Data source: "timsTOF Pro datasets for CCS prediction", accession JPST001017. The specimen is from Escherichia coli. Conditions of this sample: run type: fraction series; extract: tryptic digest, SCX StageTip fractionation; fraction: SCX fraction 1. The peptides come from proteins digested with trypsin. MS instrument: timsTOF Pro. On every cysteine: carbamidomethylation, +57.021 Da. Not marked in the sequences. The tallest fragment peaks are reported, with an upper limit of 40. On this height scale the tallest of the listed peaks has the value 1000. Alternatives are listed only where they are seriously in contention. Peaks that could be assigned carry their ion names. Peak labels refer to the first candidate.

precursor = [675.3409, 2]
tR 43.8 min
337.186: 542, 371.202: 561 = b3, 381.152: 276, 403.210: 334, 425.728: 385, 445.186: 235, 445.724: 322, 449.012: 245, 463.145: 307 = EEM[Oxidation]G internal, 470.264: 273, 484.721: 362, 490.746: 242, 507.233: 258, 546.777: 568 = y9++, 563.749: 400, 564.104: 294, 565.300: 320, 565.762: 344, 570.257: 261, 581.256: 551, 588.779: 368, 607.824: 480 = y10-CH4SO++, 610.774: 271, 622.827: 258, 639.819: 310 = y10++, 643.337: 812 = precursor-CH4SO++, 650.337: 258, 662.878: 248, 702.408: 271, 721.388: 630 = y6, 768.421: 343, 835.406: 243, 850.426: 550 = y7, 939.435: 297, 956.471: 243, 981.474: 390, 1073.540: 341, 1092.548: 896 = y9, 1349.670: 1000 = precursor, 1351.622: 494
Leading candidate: AWLEEEM[Oxidation]GIKK
Reliability: very strong
Modified residues: oxidation on M7; Precursor mass error: -1.8 ppm; Matched intensity: 39%; Backbone bonds with an ion: 5 of 10; Observed mass: 1348.667 Da